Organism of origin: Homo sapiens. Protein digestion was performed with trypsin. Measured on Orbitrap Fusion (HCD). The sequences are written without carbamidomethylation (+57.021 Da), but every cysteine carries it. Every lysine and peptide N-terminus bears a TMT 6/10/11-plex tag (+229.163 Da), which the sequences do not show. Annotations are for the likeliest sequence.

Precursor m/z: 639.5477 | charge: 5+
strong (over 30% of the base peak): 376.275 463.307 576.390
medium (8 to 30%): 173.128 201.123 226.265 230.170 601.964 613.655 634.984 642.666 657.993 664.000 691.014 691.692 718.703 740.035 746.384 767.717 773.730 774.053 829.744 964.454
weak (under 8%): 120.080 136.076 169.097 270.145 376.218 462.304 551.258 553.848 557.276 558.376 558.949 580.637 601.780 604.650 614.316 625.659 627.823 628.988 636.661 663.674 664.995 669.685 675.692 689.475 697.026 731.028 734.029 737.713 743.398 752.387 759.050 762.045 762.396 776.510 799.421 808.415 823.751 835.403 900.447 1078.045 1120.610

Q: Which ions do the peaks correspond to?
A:
376.28: y1
463.31: y2
576.39: y3
689.48: y4
776.51: y5
835.40: b5
964.45: b6
551.26: b7²⁺
601.78: b8²⁺
558.95: b10³⁺
601.96: b11³⁺
634.98: b12³⁺
664.00: b13³⁺
697.03: b14³⁺
740.04: b15³⁺
558.38: y3-H2O
557.28: b3-CH4SO
900.45: b6-CH4SO
173.13: int. TV-CO
201.12: int. TV
230.17: whole tag

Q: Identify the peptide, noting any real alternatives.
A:
#1 M(ox)EDTLEHTDKEVSVETVSILSK (99%)

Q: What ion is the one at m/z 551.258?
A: The ion b7²⁺ accounts for m/z 551.258: the first 7 residues (MEDTLEH), charge 2+.